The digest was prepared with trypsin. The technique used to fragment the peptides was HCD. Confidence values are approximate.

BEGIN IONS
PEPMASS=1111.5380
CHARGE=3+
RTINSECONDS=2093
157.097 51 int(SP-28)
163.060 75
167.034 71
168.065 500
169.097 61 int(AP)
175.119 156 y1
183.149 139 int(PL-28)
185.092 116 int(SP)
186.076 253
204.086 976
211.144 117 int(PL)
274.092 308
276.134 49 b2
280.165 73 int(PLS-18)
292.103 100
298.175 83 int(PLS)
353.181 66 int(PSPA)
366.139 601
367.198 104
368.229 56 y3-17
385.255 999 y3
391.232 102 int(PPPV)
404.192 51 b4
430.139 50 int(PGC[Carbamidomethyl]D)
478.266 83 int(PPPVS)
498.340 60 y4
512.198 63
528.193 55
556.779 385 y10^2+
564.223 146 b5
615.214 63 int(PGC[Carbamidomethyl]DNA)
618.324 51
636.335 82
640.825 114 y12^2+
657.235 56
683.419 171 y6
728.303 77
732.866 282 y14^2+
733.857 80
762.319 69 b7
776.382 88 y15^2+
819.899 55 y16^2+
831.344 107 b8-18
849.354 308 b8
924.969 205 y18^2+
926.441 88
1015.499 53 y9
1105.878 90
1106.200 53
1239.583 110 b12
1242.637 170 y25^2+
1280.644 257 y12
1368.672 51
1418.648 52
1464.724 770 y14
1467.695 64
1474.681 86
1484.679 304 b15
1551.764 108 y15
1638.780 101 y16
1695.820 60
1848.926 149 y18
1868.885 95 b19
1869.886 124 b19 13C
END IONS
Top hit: FQGAC[Carbamidomethyl]PTSPPPVSSAPLSSPSPAPGC[Carbamidomethyl]DNAIPLR
Estimated confidence: almost certain, 99%
Not ruled out: n/a
Modified residues: carbamidomethylation on C5 and carbamidomethylation on C26
Formula: C144H226N40O47S2
Mass error: -1.3 ppm
Explained intensity: 62%
Backbone bonds with an ion: 17 of 32
Measured neutral mass: 3331.592 Da